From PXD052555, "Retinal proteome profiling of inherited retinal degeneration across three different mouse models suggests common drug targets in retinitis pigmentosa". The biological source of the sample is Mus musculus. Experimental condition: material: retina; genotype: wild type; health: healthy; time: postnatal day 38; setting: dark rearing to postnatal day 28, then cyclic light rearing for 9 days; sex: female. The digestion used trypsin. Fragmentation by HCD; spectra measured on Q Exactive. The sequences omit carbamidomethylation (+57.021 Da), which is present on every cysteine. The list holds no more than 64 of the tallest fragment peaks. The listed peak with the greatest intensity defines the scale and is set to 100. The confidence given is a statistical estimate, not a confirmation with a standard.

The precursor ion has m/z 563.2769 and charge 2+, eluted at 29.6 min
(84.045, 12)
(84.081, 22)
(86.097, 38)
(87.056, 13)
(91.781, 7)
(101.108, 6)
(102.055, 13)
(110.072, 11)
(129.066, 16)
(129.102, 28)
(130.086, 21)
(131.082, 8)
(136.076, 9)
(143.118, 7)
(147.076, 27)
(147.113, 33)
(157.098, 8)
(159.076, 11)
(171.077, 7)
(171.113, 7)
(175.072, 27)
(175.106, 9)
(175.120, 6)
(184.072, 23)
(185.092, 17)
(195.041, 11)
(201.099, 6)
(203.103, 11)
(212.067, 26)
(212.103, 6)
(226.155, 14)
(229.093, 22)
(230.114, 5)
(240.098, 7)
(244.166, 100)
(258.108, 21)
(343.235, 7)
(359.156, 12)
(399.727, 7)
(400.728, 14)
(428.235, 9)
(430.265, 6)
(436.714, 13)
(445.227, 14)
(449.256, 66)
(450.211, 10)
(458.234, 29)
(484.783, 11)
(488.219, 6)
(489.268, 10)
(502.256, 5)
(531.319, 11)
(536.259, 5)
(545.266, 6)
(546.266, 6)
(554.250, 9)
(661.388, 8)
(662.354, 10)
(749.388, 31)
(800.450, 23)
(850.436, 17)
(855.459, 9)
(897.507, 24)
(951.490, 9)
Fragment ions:
84.081 → immonium K-NH3
101.108 → immonium K
129.102 → y1-H2O
130.086 → y1-NH3
147.076 → a2
147.113 → y1
175.072 → b2
226.155 → y2-H2O
244.166 → y2
258.108 → b3-H2O
343.235 → y3
359.156 → b4-H2O
430.265 → y4
531.319 → y5
662.354 → y6
749.388 → y7
850.436 → y8
951.490 → y9
Candidate sequences:
  SSTTSMTSVPK	almost certain
PTMs: none
Error: +0.8 ppm
Bond coverage: 9 of 10
Species: Mus musculus
Measured neutral mass: 1124.539 Da
Residues the ladder does not order: none